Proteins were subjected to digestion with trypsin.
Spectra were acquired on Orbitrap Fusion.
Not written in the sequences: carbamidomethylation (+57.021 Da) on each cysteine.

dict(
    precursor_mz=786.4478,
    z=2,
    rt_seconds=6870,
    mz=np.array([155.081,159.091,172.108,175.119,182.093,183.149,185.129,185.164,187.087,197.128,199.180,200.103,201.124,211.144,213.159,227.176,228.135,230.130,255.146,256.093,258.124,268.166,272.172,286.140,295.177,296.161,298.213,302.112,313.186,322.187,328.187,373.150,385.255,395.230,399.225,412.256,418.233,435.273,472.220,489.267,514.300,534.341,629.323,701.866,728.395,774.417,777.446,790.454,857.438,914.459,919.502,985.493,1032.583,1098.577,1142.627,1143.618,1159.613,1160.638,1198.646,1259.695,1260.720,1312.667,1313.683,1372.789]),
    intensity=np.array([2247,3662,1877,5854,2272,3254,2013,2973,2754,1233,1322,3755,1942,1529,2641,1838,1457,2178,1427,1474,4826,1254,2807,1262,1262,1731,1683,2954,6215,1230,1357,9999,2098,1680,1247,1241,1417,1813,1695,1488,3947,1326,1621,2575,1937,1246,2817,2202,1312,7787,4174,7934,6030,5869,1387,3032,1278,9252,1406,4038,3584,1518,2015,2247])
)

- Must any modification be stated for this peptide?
  No, none to report.

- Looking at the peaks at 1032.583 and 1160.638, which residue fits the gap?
  Between the peaks lies a gap of 128.055, matching glutamine (Q), for which the residue mass is 128.059.

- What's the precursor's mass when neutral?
  1570.881 Da, the result of (m/z minus 1.00728) times 2.

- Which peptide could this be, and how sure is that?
  QALVQIEQQVLFR
Confidence: confident, 99%

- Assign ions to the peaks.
  y1 175.119
y2 322.187
y3 435.273
y4 534.341
y6 790.454
y7 919.502
y8 1032.583
y9 1160.638
y10 1259.695
y11 1372.789
b2 200.103
b3 313.186
b4 412.256
y9-H2O 1142.627
y9-NH3 1143.618
b2-H2O 182.093
b3-H2O 295.177
b3-NH3 296.161
b4-NH3 395.230
a2 172.108
p-H2O^2 777.446
Apparently also in the isolation window: AWDVLAGEVDELPR, charge 2, m/z 785.40; its peaks: b2 258.124, y2 272.172, b3 373.150, y3 385.255, b4 472.220, y4 514.300, y5 629.323, y6 728.395, y7 857.438, y8 914.459, y9 985.493, y10 1098.577, y12 1312.667